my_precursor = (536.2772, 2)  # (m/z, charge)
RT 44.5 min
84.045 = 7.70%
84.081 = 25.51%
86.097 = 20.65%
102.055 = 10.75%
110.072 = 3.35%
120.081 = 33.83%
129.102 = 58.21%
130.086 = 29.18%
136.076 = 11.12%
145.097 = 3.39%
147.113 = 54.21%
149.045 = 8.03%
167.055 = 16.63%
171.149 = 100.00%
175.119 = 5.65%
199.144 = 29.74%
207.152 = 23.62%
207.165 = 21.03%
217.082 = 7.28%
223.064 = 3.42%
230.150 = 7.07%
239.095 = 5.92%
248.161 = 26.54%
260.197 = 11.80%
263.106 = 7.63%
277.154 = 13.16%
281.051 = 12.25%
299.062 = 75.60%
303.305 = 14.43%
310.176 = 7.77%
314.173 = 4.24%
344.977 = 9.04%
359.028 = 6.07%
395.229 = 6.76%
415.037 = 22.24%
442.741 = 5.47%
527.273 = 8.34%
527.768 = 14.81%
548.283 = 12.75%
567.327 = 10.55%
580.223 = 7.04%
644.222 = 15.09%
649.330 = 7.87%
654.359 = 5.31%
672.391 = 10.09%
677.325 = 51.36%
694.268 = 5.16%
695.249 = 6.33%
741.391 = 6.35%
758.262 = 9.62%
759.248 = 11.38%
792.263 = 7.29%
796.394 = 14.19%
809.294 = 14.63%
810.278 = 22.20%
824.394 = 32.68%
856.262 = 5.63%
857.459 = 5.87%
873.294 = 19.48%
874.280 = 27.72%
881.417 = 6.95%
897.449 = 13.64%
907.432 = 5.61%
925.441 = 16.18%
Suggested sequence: RVYEEFTK
Assignment confidence: probable, 95%
Chemical formula: C49H74N12O15
Error: +0.2 ppm
Intensity explained: 41%
Cleavages seen: 4 of 7
Protein match: Integrator complex subunit 4 (Ints4, Q8CIM8)
Observed mass: 1070.540 Da
Stretches of unproven order: R1-E4
Peak assignments: 84.045 imm. E-H2O | 84.081 imm. K-NH3 | 102.055 imm. E | 120.081 imm. F | 129.102 y1-H2O | 130.086 y1-NH3 | 136.076 imm. Y | 147.113 y1 | 230.150 y2-H2O | 248.161 y2 | 395.229 y3 | 527.273 p-H2O++ | 527.768 p-NH3++ | 548.283 b4 | 649.330 a5 | 677.325 b5 | 796.394 a6 | 824.394 b6 | 897.449 a7 | 907.432 b7-H2O | 925.441 b7

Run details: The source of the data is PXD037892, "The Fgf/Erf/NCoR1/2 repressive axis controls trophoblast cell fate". This one is from Mus musculus. Sample details: strain: TSGFP trophoblast stem cell line; material: trophoblast stem cells; genotype: Tbl1x-3xFlag overexpression; treatment: PD0325901; dose: 3 µM; extract: anti-FLAG co-immunoprecipitation of nuclear extract, on-bead digest; method: Q Exactive HF. Proteolytic enzyme: trypsin. Fragmentation by HCD.